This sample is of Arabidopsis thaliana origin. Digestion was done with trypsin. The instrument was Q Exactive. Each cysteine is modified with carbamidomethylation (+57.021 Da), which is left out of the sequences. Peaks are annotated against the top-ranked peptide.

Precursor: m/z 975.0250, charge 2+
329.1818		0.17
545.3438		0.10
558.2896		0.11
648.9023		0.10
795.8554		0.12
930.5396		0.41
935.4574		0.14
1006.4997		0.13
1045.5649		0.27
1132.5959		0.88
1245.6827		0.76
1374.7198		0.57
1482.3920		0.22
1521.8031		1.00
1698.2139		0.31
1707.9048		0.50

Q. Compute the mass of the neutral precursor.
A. Evaluating 2 × (m/z − 1.00728) gives 1948.035 Da.

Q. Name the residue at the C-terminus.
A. Arginine, written R.

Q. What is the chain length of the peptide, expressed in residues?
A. 19 residues in total.

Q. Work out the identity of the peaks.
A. 545.3438 y5, 930.5396 y10, 1045.5649 y11 +D, 1132.5959 y12 +S, 1245.6827 y13 +L, 1374.7198 y14 +E, 1521.8031 y15 +F, 1707.9048 y17 +SV, 329.1818 b3 +IQS, 558.2896 b5-NH3

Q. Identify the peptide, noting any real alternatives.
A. IQSVFELSDGSGLAVTVAR [99%]

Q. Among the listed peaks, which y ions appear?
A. y5, y10, y11, y12, y13, y14, y15 and y17.